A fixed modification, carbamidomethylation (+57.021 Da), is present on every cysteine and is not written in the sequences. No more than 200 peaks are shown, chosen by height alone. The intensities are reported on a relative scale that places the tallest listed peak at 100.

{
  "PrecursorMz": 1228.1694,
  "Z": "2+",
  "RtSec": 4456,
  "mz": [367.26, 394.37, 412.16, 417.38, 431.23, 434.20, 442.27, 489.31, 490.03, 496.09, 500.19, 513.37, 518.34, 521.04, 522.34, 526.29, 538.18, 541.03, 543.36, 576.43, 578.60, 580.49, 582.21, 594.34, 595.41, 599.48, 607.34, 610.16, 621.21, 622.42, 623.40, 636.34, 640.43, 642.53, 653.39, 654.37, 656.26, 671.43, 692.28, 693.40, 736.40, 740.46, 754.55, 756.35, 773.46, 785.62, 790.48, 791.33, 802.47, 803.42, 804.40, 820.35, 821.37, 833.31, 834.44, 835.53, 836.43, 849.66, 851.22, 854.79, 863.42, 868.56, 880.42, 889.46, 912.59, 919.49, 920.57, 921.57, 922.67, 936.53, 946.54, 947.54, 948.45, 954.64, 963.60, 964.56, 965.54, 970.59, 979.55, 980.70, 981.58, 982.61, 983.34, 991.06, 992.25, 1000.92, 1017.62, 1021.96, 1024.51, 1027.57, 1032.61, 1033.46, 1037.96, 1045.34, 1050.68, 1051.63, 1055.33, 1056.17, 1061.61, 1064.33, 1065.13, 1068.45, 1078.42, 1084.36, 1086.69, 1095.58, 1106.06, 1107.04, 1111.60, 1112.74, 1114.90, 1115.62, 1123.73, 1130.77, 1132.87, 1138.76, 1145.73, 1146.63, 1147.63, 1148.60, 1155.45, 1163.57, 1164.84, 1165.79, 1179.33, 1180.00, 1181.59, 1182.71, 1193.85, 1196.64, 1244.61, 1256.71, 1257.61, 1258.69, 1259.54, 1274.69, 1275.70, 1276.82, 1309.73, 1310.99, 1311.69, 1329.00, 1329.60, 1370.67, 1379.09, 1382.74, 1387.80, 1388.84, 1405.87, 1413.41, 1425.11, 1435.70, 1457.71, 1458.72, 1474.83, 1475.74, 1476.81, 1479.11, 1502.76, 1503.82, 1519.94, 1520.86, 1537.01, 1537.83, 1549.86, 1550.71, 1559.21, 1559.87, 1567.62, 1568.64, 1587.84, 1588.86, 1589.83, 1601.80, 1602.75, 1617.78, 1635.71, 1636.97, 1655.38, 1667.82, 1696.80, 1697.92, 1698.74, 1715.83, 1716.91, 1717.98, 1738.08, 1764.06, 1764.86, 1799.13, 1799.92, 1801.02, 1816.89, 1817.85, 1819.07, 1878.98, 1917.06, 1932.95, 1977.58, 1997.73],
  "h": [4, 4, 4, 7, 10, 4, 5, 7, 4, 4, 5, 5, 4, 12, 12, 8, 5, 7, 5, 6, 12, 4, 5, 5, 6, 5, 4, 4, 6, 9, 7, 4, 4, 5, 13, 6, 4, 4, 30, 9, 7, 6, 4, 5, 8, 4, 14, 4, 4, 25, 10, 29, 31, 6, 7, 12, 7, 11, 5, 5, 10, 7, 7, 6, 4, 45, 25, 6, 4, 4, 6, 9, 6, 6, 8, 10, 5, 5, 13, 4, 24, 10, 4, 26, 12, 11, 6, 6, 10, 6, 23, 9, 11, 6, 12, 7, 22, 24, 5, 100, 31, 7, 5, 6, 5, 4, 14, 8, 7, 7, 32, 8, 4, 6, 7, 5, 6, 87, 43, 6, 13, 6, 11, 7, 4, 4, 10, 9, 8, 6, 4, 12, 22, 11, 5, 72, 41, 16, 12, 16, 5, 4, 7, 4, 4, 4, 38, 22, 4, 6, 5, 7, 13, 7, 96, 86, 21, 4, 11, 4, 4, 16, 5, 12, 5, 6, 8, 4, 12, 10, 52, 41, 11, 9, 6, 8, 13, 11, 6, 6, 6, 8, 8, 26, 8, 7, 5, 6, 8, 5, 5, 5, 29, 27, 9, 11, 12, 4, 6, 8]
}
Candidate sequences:
1. NITPNVTQLSIQNLVQNFGNIK | 0.99
Elemental formula: C108H179N31O34; Share of listed intensity explained: 51%; Cleavages seen: 14 of 21; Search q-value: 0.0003; From protein: RNA-binding protein (TCDM_05647, V5BDL5); Order taken from the database: N1-I2, P4-V6, N17-F18, G19-K22
Ion assignments: 431.23 = y4, 522.34 = b5-18, 622.42 = b6-17, 692.28 = y6, 693.40 = y6+i, 740.46 = b7, 803.42 = y7-17, 804.40 = y7-17+i, 820.35 = y7, 868.56 = b8, 919.49 = y8, 920.57 = y8+i, 963.60 = b9-18, 964.56 = b9-17, 965.54 = b9-17+i, 981.58 = b9, 982.61 = b9+i, 1032.61 = y9, 1033.46 = y9+i, 1064.33 = y19^2, 1114.90 = y20^2, 1146.63 = y10, 1147.63 = y10+i, 1163.57 = b11-18, 1181.59 = b11, 1182.71 = b11+i, 1256.71 = y11-18, 1257.61 = y11-17, 1258.69 = y11-17+i, 1274.69 = y11, 1275.70 = y11+i, 1309.73 = b12, 1387.80 = y12, 1388.84 = y12+i, 1474.83 = y13, 1475.74 = y13+i, 1587.84 = y14, 1588.86 = y14+i, 1697.92 = y15-18, 1698.74 = y15-18+i, 1715.83 = y15, 1716.91 = y15+i, 1764.06 = b16, 1816.89 = y16, 1817.85 = y16+i

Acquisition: Sample origin: Trypanosoma cruzi Dm28c. Sample conditions: strain: Dm28c; treatment: pull-down bait TcSub2. Peptides were generated by digestion with trypsin. Data acquired on LTQ Orbitrap XL ETD. Fragment m/z values are accurate only to about 0.5.